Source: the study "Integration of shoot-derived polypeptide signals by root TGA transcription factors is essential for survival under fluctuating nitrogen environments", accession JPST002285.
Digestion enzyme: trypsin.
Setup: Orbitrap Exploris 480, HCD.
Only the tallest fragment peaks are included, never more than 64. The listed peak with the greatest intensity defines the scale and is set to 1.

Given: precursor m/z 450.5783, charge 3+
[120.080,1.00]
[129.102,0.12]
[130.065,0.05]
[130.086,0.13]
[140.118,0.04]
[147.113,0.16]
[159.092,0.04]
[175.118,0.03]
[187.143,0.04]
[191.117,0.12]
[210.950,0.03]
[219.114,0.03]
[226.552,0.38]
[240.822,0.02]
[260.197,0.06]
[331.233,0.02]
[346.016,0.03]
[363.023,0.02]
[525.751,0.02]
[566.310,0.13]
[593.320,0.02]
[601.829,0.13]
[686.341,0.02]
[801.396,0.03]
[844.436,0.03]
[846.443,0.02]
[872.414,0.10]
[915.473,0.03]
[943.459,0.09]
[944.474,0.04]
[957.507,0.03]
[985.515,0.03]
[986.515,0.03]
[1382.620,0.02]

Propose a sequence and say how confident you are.
1. FASLREEWALK [firm, 99%]

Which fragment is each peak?
immonium F 120.080 | y1-H2O 129.102 | y1-NH3 130.086 | y1 147.113 | immonium W 159.092 | a2 191.117 | b2 219.114 | y2 260.197 | y3 331.233 | y9++ 566.310 | y10-NH3++ 593.320 | y10++ 601.829

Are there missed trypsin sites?
After R5; 1 in total.

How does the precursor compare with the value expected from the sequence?
The theoretical m/z is 450.5786, which gives an error of -0.6 ppm.